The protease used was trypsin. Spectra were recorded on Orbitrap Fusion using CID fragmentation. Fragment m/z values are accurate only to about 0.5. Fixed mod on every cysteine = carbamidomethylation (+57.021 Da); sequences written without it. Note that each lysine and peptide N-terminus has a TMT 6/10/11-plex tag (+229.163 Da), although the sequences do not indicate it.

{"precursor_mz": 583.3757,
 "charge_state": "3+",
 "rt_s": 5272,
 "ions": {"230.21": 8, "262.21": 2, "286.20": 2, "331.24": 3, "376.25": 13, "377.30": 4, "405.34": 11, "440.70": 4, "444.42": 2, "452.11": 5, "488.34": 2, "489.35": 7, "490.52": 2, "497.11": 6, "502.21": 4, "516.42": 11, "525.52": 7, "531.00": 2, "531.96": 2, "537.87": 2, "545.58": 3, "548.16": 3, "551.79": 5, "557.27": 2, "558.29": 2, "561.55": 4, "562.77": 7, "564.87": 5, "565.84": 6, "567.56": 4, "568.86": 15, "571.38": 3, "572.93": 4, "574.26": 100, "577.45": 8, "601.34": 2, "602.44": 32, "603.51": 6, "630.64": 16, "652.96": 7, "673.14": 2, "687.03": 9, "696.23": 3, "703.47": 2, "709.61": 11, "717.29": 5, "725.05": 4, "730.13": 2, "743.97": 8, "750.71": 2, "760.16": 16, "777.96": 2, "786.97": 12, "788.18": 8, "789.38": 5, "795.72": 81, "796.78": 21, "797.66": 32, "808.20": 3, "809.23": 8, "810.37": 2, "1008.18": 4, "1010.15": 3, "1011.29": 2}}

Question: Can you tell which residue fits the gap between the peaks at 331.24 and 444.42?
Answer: They sit 113.18 apart, and that matches leucine or isoleucine (L/I) (residue mass 113.08).

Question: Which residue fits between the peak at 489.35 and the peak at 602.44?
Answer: Between the peaks lies a gap of 113.09, matching leucine or isoleucine (L/I), for which the residue mass is 113.08.

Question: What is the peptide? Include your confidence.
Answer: TLTKEDIIK - near certain, 99%

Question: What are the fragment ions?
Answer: 331.24 -> b1; 376.25 -> y1; 377.30 -> y1 iso1; 444.42 -> b2; 489.35 -> y2; 490.52 -> y2 iso1; 516.42 -> b5^2; 574.26 -> b6^2; 577.45 -> precursor-H2O^3; 602.44 -> y3; 603.51 -> y3 iso1; 630.64 -> b7^2; 652.96 -> y7^2; 687.03 -> b8^2; 709.61 -> y8^2

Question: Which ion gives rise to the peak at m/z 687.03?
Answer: The peak at m/z 687.03 is assigned to b8^2, which represents the first 8 residues (TLTKEDII), charge 2+.

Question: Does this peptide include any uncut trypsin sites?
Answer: Missed sites: 1, after K4.